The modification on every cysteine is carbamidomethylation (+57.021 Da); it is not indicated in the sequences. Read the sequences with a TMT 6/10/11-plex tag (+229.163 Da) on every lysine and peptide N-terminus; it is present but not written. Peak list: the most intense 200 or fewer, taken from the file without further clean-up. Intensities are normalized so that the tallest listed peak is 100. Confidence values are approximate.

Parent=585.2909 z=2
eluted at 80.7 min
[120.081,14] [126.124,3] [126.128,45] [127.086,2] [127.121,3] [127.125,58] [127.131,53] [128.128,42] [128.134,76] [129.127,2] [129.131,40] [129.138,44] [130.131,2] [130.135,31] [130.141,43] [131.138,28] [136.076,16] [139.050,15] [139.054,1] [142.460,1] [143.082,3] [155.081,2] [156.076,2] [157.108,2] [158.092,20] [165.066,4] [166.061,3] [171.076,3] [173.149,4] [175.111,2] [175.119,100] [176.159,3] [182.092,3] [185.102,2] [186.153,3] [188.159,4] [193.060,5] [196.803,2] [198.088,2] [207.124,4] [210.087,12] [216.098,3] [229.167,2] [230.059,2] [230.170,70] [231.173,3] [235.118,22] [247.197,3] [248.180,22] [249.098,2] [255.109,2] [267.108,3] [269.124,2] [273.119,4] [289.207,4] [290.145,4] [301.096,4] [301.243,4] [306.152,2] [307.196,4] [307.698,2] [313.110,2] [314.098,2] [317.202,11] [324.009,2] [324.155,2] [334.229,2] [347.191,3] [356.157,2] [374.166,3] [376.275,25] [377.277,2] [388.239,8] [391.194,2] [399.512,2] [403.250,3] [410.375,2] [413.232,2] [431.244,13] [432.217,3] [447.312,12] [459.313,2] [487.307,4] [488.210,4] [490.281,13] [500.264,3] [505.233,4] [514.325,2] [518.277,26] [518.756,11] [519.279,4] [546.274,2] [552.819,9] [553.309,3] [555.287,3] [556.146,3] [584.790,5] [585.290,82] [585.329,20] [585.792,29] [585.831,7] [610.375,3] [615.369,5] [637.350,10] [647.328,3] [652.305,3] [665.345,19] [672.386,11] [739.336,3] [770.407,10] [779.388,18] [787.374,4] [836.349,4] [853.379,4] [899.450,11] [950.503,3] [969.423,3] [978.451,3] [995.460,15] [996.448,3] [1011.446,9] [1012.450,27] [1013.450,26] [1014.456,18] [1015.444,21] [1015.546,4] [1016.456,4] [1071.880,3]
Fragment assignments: 175.119 [y(1)] | 290.145 [y(2)] | 391.194 [y(3)] | 505.233 [y(4)] | 652.305 [y(5)] | 739.336 [y(6)] | 853.379 [y(7)] | 317.202 [b(1)] | 431.244 [b(2)] | 518.277 [b(3)] | 665.345 [b(4)] | 779.388 [b(5)] | 995.460 [b(7)] | 157.108 [y(1)-H2O] | 158.092 [y(1)-NH3] | 273.119 [y(2)-NH3] | 374.166 [y(3)-NH3] | 488.210 [y(4)-NH3] | 836.349 [y(7)-NH3] | 413.232 [b(2)-H2O] | 500.264 [b(3)-H2O] | 647.328 [b(4)-H2O] | 289.207 [a(1)] | 403.250 [a(2)] | 490.281 [a(3)] | 637.350 [a(4)] | 585.290 [prec²⁺] | 120.081 [imm F] | 230.170 [intact tag] | 126.124 [reporter] | 126.128 [reporter] | 127.121 [reporter] | 127.125 [reporter] | 127.131 [reporter] | 128.128 [reporter] | 128.134 [reporter] | 129.127 [reporter] | 129.131 [reporter] | 129.138 [reporter] | 130.131 [reporter] | 130.135 [reporter] | 130.141 [reporter] | 131.138 [reporter] | 231.173 [intact tag isotope] | 519.279 [b(3) isotope] | 585.792 [prec²⁺ isotope]
Interpretation: SNSFNTDR
Probability correct: 0.99
PTMs: only the fixed ones
Formula: C45[13C]4H77N14[15N]O18
Theoretical neutral mass: 1168.5676 Da
Precursor error: -0.3 ppm
Share of listed intensity explained: 66%
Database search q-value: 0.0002
Species: Homo sapiens
Measured neutral mass: 1168.567 Da

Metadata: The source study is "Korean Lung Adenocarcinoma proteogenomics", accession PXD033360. The biological source of the sample is Homo sapiens. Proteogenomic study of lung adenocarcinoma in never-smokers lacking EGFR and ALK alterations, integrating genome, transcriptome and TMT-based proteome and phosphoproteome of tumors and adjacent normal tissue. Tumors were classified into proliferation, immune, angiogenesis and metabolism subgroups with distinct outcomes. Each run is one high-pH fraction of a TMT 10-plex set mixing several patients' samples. Sample conditions: material: lung tissue; clinical group: never-smoker lung adenocarcinoma without EGFR or ALK alteration; extract: tryptic peptides, high-pH reversed-phase fraction, global proteome; fraction: 1. Proteins were digested with trypsin. Measured on Q Exactive (HCD).